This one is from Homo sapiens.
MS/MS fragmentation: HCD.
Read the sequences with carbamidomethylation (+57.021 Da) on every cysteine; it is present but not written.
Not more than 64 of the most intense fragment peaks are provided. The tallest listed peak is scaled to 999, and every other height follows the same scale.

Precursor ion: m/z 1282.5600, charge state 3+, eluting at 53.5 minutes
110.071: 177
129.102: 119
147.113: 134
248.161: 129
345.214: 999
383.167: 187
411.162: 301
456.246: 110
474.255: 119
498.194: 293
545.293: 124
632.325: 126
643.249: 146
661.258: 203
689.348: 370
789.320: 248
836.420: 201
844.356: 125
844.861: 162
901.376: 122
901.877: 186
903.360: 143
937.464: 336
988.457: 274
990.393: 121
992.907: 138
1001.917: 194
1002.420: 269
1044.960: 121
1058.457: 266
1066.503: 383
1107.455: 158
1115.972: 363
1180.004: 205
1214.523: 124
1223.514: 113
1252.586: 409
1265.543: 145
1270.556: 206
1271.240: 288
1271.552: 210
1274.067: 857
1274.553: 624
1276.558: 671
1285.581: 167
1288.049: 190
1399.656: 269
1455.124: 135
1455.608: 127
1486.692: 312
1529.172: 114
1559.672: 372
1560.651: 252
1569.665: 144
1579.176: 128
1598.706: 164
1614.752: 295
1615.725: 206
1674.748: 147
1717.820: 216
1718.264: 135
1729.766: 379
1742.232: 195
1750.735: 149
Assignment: SEGHSYQNSGLDHFQNSNIDQSFWETFGSAEPTK picked at isotope +1
Match probability: 0.80
Other candidates: SEGHSYQNSGLDHFQNSNIDQ(+0.98)SFWETFGSAEPTK - 0.10
What each peak is (first sequence): y1 at 147.113; y2 at 248.161; y3 at 345.214; y4 at 474.255; y5 at 545.293; y6 at 632.325; y7 at 689.348; y8 at 836.420; y9 at 937.464; y10 at 1066.503; y11 at 1252.586; y12 at 1399.656; y13 at 1486.692; y14 at 1614.752; y15 at 1729.766; y22++ at 1285.581; b4 at 411.162; b5 at 498.194; b6 at 661.258; b7 at 789.320; b8 at 903.360; b9 at 990.393; b15++ at 844.356; b16++ at 901.376; b18++ at 1001.917; b19++ at 1058.457; b20++ at 1115.972; b21++ at 1180.004; b22++ at 1223.514; b31++ at 1750.735; y1-H2O at 129.102; y4-H2O at 456.246; b6-H2O at 643.249; b18-H2O++ at 992.907; b20-NH3++ at 1107.455; b22-H2O++ at 1214.523; b23-H2O++ at 1288.049; b27-H2O++ at 1569.665; b31-NH3++ at 1742.232; a4 at 383.167; precursor-NH3+++ at 1276.558; imm. H at 110.071; b15++ 13C at 844.861; b16++ 13C at 901.877; b18++ 13C at 1002.420